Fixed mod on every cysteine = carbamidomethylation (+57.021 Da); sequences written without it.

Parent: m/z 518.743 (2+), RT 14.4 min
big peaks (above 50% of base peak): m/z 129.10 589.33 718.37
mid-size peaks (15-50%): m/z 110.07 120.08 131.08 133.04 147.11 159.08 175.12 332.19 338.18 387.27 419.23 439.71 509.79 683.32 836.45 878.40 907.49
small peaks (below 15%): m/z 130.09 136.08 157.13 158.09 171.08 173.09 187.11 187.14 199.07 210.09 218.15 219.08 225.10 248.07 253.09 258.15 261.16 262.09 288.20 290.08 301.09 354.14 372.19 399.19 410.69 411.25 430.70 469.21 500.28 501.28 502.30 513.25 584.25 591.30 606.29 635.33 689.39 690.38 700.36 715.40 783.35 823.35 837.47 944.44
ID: ASCESDVLR, very high, 99%
Modified residues: only the fixed ones
Elemental formula: C40H69N13O17S
Theoretical neutral mass: 1035.4655 Da
Matched intensity: 34%
Backbone bonds with an ion: 7 of 8
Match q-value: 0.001
Protein match: Insulin-like growth factor 1 receptor (Igf1r, Q60751)
Position in protein: 487-495
Species: Mus musculus
Observed mass: 1035.471 Da
Ion assignments: 131.08 (a2) | 133.04 (imm C(cam)) | 158.09 (y1-NH3) | 159.08 (b2) | 175.12 (y1) | 288.20 (y2) | 301.09 (b3-H2O) | 387.27 (y3) | 430.70 (y7-H2O^2+) | 439.71 (y7^2+) | 502.30 (y4) | 589.33 (y5) | 700.36 (y6-H2O) | 718.37 (y6) | 878.40 (y7)

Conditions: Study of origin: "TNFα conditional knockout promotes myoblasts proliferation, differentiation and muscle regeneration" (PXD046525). Sample origin: Mus musculus. Sample details: material: primary myoblasts; genotype: floxed control (Tnf flox); time: 2 days differentiation; extract: cytoplasmic protein fraction. The digesting enzyme was trypsin. Acquisition details: instrument Orbitrap Exploris 480, fragmentation HCD.